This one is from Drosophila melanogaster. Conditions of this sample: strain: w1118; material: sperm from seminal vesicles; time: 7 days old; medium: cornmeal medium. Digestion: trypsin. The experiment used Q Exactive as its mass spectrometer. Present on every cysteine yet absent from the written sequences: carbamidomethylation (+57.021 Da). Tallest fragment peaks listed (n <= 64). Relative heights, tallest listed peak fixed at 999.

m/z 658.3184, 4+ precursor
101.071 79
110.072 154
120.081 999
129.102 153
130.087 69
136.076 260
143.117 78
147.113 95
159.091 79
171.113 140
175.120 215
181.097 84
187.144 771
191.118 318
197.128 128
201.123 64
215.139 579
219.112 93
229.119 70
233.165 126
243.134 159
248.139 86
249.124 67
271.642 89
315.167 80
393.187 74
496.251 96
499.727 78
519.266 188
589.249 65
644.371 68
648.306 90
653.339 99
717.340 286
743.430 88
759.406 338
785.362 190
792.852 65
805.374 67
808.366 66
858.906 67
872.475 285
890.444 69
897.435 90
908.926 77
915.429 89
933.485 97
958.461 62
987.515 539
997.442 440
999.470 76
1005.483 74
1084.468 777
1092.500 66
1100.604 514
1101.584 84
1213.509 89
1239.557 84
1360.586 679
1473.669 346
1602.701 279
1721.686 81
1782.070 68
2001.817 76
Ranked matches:
* KNM[Oxidation]PMVPTLELFESPDHEGWTR (confidence 55%)
* KNMPM[Oxidation]VPTLELFESPDHEGWTR (confidence 35%)
Protein: Cytosol aminopeptidase (S-Lap7, Q500X4) | Species: Drosophila melanogaster
Peak annotations for the first candidate:
- 120.081: F immonium
- 1084.468: y9
- 187.144: TL-CO internal
- 1360.586: y11
- 215.139: TL internal
- 997.442: y8
- 1473.669: y12
- 717.340: b6
- 1602.701: y13
- 175.120: y1
- 785.362: y6
- 519.266: y4
- 243.134: LE internal
- 110.072: H immonium
- 197.128: VP internal
- 653.339: b6-CH4SO
- 648.306: y5
- 897.435: b8-H2O
- 915.429: b8
- 1213.509: y10
- 159.091: W immonium
- 908.926: y15^2+
- 393.187: y6^2+
- 792.852: y13-H2O^2+